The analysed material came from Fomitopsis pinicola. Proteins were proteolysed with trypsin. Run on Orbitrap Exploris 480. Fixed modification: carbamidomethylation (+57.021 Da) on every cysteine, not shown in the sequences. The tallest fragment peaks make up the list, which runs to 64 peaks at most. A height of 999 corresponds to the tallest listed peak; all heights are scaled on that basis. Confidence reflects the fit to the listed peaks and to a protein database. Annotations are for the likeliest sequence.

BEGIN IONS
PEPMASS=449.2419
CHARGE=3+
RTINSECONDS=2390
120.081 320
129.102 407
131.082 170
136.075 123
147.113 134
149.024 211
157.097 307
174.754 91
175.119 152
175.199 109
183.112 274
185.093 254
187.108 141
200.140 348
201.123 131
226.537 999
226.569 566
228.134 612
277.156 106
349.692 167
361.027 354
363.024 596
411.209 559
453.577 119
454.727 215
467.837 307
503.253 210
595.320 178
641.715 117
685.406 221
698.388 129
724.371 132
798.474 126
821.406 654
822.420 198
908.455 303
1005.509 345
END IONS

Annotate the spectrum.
[(147.113, "y_1"), (595.320, "y_4"), (724.371, "y_5"), (821.406, "y_6"), (411.209, "y_6^2"), (908.455, "y_7"), (454.727, "y_7^2"), (1005.509, "y_8"), (503.253, "y_8^2"), (228.134, "b_2"), (129.102, "y_1-H2O"), (200.140, "a_2"), (136.075, "immonium Y")]

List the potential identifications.
LNLPSPEEYRK (99%)

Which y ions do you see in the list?
y1, y4, y5, y6, y7 and y8.